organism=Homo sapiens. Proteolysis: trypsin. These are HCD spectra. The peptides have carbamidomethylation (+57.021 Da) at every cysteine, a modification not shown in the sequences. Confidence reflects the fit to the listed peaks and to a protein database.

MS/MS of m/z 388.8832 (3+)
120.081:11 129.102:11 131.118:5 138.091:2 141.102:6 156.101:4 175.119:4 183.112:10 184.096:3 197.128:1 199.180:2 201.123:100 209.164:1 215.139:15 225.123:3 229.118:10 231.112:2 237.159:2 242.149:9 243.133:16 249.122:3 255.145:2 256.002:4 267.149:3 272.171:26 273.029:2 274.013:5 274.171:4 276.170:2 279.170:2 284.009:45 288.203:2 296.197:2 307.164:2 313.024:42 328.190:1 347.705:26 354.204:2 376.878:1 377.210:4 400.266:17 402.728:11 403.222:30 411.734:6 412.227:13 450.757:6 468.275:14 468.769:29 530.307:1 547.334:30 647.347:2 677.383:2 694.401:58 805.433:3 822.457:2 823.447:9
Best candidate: DLLQ[Deamidated]FFKPR
ID confidence: 0.98
Other possibilities: n/a
Formula: C56H85N13O14; Theoretical neutral mass: 1163.6339 Da; Precursor mass error: -5.2 ppm; Intensity explained: 59%; Taxon: Homo sapiens; Residues the ladder does not order: D1-L2
Fragment matches: immonium F at 120.081, y(1) at 175.119, a(2) at 201.123, LQ[Deamidated]-CO internal at 215.139, b(2) at 229.118, LQ[Deamidated] internal at 243.133, y(2)-NH3 at 255.145, y(2) at 272.171, y(4)^2 at 274.171, FK internal at 276.170, y(5)^2 at 347.705, y(3) at 400.266, y(6)^2 at 412.227, y(7)^2 at 468.769, y(4)-NH3 at 530.307, y(4) at 547.334, y(5) at 694.401, y(6) at 823.447